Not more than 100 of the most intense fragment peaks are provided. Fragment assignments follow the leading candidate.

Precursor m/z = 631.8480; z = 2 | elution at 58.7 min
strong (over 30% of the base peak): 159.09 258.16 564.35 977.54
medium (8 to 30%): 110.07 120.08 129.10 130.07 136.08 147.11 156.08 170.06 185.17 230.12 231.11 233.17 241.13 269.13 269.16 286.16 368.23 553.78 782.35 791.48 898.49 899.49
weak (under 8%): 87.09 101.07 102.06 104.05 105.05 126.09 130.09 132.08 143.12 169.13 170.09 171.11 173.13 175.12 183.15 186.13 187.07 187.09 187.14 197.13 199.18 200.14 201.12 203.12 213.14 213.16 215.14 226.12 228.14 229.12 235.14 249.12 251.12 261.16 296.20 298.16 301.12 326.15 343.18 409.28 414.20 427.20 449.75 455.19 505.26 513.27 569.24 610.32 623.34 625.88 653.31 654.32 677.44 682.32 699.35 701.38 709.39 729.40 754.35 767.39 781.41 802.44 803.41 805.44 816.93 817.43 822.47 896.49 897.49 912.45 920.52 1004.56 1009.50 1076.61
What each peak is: {"a2": 258.16, "y9": 977.54, "y5": 564.35, "immonium W": 159.09, "b2": 286.16, "y1": 156.08, "y2": 269.16, "y3": 368.23, "internal VL-CO": 185.17, "y7": 791.48, "immonium H": 110.07, "internal PVV": 296.20, "internal LPVV": 409.28, "y10": 1076.61, "p-NH3 2+": 623.34, "b5-NH3": 569.24, "y6": 677.44, "internal PV": 197.13, "immonium E": 102.06, "b6-NH3": 682.32, "b3": 343.18, "internal PV-CO": 169.13, "y8": 920.52, "internal GENL": 414.20, "internal GEN": 301.12, "internal VL": 213.16, "internal GE": 187.07, "internal NL-CO": 200.14, "internal NL": 228.14, "b6": 699.35}
First choice: WVGENLPVVLH, probability 99%
PTMs: none
Theoretical neutral mass: 1261.6819 Da
Precursor mass error: -0.4 ppm
Bond coverage: 9 of 10
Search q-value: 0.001
Measured neutral mass: 1261.681 Da
Peptide ends: one end was not made by the enzyme
Stretches of unproven order: P7-V8

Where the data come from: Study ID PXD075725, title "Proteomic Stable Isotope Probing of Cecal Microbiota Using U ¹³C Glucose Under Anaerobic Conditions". Recorded for this sample: organism: mouse cecal microbiota; treatment: 100% U-13C glucose labelling; medium: deoxygenated M9 medium with 0.3 g/L sodium thioglycolate; setting: anaerobic incubation. The sample was digested using trypsin. These are HCD spectra acquired on Orbitrap Fusion Lumos.